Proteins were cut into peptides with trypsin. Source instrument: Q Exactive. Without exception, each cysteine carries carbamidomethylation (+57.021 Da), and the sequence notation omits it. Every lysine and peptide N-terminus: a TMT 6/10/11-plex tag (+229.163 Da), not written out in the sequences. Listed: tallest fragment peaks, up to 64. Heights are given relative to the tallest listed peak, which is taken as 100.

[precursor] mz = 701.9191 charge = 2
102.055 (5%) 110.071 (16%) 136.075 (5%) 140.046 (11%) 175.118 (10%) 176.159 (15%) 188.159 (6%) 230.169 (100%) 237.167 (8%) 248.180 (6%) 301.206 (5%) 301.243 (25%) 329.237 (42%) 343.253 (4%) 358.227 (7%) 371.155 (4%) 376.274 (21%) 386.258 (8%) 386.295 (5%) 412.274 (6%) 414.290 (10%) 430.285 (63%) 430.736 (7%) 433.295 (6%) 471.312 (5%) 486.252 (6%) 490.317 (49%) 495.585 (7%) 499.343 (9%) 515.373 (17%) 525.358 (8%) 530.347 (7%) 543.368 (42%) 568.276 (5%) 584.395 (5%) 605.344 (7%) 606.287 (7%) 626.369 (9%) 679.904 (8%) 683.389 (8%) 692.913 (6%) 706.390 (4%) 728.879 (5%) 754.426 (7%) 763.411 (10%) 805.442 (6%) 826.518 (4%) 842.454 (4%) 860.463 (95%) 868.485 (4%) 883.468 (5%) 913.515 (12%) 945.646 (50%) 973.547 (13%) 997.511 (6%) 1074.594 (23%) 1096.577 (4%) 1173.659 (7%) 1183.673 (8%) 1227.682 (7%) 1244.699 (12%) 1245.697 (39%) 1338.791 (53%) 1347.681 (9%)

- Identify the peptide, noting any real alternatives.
  1. VTLPGTDGGK (0.99)

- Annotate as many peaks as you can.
  230.169 → tag ion
301.243 → a1
329.237 → b1
371.155 → int PGTD
376.274 → y1
412.274 → b2-H2O
430.285 → b2
430.736 → y7^2
433.295 → y2
490.317 → y3
515.373 → a3
525.358 → b3-H2O
543.368 → b3
605.344 → y4
692.913 → prec-H2O^2
706.390 → y5
763.411 → y6
842.454 → y7-H2O
860.463 → y7
913.515 → b7
973.547 → y8
1074.594 → y9

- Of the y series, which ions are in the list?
  y1, y2, y3, y4, y5, y6, y7, y8 and y9.